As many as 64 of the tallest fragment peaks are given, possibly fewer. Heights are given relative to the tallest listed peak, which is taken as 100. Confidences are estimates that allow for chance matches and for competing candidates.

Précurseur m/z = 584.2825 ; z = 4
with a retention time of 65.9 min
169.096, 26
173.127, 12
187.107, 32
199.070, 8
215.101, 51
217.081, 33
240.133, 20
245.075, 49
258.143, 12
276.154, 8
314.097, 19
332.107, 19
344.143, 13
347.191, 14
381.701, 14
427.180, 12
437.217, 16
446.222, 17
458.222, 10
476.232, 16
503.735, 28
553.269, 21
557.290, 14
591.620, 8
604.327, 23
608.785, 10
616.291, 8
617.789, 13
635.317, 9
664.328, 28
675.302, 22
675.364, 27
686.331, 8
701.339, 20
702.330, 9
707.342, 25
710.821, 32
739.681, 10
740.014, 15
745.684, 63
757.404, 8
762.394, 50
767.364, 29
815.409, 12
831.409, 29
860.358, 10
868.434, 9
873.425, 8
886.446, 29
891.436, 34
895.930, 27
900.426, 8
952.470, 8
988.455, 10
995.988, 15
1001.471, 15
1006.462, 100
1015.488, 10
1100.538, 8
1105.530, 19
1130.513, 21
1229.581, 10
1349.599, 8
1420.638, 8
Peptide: VDESLEKLADEVDESAKEAEK
Assignment confidence: 99%
Monoisotopic mass: 2333.1122 Da
Precursor mass error: -4.8 ppm
Bond coverage: 19 of 20
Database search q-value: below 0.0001
Measured neutral mass: 2333.101 Da
Order not shown by the fragments: E20-K21
Peak identities: 1006.462 y9, 745.684 y20+++, 215.101 b2, 762.394 y7, 245.075 int DE, 891.436 y8, 217.081 int ES, 187.107 a2, 710.821 y13++, 831.409 y15++, 767.364 y14++, 503.735 y9++, 664.328 y18+++, 895.930 y16++, 675.364 y6, 707.342 y19+++, 604.327 y5, 675.302 y12++, 553.269 y10++, 1105.530 y10, 332.107 int DES, 314.097 int DES-H2O, 446.222 y8++, 437.217 y8-H2O++, 476.232 y4, 995.988 y18++, 347.191 y3, 381.701 y7++, 617.789 y11++, 344.143 b3, 258.143 y2-H2O, 608.785 y11-H2O++, 988.455 y9-H2O, 458.222 y4-H2O, 1229.581 b11, 635.317 y17+++, 952.470 y17++, 873.425 y8-H2O, 1349.599 y12, 1420.638 y13, 199.070 int ES-H2O, 276.154 y2, 1100.538 b10

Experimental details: Cleavage enzyme: trypsin. Fragmentation: HCD; instrument: Orbitrap Fusion Lumos.